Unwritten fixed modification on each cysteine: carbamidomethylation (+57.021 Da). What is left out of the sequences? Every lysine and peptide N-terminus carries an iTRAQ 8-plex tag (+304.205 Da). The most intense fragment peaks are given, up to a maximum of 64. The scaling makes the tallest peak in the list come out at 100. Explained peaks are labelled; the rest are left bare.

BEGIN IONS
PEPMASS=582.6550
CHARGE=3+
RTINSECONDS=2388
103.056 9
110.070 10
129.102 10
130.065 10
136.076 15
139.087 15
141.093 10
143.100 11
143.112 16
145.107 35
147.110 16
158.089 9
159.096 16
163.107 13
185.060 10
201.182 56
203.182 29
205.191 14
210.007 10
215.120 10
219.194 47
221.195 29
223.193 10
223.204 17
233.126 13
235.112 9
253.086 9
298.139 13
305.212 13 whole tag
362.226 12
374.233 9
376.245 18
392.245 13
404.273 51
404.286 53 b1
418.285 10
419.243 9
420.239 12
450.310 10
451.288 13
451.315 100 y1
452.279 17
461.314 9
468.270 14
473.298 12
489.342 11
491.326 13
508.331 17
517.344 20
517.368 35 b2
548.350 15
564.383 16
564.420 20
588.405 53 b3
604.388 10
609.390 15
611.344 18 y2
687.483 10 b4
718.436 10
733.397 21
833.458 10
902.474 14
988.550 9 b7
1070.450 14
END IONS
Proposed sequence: VIAVADDFCK - 99%
PTMs: only the fixed ones
Molecular formula: C64[13C]14H128N18[15N]2O22S
Mass error: -12.1 ppm
Explained intensity: 25%
From protein: EMAP like 4 (EML4, A0ABI7Z535)
Measured neutral mass: 1744.943 Da
Residues whose order the peaks leave open: A5-D7

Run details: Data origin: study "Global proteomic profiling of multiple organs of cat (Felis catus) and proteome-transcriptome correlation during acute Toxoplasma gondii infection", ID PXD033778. Species sampled: Felis catus. The sample: time: 7 days post-infection. Digestion enzyme: trypsin. Measurements were performed with TripleTOF 5600 as the instrument.